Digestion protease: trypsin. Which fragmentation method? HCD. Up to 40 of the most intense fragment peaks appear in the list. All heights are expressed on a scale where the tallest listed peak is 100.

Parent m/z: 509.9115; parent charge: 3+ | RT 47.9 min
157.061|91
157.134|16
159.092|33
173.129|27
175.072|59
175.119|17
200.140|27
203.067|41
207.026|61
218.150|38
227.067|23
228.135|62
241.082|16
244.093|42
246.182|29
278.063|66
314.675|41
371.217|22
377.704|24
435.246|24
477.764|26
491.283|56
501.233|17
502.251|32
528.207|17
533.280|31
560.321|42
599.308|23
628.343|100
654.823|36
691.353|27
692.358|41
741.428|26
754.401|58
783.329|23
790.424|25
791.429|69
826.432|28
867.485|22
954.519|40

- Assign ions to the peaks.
  159.092 (imm(W)); 175.072 (a2); 203.067 (b2); 246.182 (y2); 377.704 (y6 2+); 477.764 (y8 2+); 533.280 (y9-NH3 2+); 560.321 (y4); 599.308 (y10 2+); 654.823 (y11-NH3 2+); 754.401 (y6); 867.485 (y7); 954.519 (y8)

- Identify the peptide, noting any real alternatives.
  SDQDQSLGHWQVK
Estimated probability: 99%
Close rivals: none

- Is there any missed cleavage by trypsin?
  No missed sites.